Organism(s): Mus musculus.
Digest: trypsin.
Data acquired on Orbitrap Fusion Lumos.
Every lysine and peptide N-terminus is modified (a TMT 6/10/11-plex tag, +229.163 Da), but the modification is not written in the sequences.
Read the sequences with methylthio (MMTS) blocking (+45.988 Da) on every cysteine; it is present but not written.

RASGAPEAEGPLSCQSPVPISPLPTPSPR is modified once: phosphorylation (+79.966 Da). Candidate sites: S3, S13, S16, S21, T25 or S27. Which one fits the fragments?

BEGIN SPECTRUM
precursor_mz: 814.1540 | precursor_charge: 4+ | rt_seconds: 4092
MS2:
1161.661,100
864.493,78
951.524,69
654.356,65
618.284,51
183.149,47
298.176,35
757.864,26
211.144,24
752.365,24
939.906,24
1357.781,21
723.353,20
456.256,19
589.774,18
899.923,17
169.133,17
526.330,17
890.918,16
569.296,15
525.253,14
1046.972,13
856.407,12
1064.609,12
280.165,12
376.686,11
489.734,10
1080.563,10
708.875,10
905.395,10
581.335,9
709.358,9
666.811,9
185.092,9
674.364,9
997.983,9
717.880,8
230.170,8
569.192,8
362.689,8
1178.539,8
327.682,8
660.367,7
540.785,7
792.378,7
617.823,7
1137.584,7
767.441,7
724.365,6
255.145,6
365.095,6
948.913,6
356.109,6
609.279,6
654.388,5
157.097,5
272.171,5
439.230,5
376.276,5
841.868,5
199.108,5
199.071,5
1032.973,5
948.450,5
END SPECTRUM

S3 carries the modification: RAS(+79.97)GAPEAEGPLSCQSPVPISPLPTPSPR. The signal assigned to b10^2+ at 618.284, b12^2+ at 723.353 and b5 at 752.365 is compatible with S3 and not with S13. S3 fits b10^2+ at 618.284, b12^2+ at 723.353 and b5 at 752.365; the alternative, S16, fails to. There is a fit between b10^2+ at 618.284, b5 at 752.365 and y11 at 1161.661 and S3, and none between b10^2+ at 618.284, b5 at 752.365 and y11 at 1161.661 and S21.

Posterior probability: 99%
Marked peaks:
  157.097 internal-SP-28
  183.149 internal-PL-28
  185.092 internal-SP
  199.108 internal-PT
  211.144 internal-PL
  230.170 whole tag
  255.145 y2-17
  272.171 y2
  280.165 internal-PLS-18
  298.176 internal-PLS
  327.682 y6^2+
  365.095 internal-SCQ
  376.686 b5^2+
  439.230 y4-17
  456.256 y4
  489.734 b7^2+
  525.253 b8^2+
  526.330 b3-98
  540.785 b9-98^2+
  569.296 b10-98^2+
  581.335 y11^2+
  589.774 b9^2+
  609.279 b10-18^2+
  617.823 b11-98^2+
  618.284 b10^2+
  654.356 y6
  654.388 b5-98
  666.811 b11^2+
  674.364 b12-98^2+
  717.880 b13-98^2+
  723.353 b12^2+
  724.365 a5
  752.365 b5
  757.864 b13-18^2+
  767.441 y7
  792.378 b14-98^2+
  856.407 b15-98^2+
  864.493 y8
  899.923 b16-98^2+
  905.395 b15^2+
  939.906 b16-18^2+
  948.450 b17-98^2+
  948.913 b16^2+
  951.524 y9
  997.983 b18-98^2+
  1046.972 b18^2+
  1064.609 y10
  1080.563 b9-98
  1137.584 b10-98
  1161.661 y11
  1178.539 b9
  1357.781 y13